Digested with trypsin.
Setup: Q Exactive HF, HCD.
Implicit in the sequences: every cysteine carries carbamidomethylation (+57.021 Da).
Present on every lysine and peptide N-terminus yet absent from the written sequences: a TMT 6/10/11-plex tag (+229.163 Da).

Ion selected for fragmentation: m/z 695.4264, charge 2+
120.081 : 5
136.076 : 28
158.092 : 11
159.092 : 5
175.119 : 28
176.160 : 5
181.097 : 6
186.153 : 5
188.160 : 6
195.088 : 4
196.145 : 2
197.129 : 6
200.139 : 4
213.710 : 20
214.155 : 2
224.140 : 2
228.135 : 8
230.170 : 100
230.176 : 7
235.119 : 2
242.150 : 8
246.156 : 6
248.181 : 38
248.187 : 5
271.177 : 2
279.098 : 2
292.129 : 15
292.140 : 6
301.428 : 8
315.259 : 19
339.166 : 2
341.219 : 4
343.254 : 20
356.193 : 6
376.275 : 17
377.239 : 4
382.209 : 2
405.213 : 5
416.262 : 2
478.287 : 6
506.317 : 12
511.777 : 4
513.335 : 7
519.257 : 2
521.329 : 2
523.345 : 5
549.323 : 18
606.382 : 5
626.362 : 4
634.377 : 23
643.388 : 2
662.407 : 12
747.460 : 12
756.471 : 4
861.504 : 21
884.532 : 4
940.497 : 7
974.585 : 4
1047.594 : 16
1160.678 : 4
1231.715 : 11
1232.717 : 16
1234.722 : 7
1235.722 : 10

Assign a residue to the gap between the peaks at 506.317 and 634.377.
The match is glutamine (Q): gap 128.060, residue mass 128.059.

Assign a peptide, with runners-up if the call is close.
IYQLNIQIR - 0.99

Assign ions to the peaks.
136.076 → imm(Y)
158.092 → y1-NH3
175.119 → y1
230.170 → tag ion
271.177 → y2-NH3
315.259 → a1
341.219 → int LNI
343.254 → b1
356.193 → int QLN
405.213 → int YQL
416.262 → y3
506.317 → b2
519.257 → int YQLN
606.382 → a3
626.362 → y5-NH3
634.377 → b3
643.388 → y5
747.460 → b4
756.471 → y6
861.504 → b5
884.532 → y7
974.585 → b6
1047.594 → y8

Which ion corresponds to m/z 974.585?
The peak at m/z 974.585 belongs to b6, i.e. the first 6 residues (IYQLNI), charge 1+.

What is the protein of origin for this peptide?
DENN domain-containing protein 5A (Dennd5a, Q6PAL8), residues 509 to 517.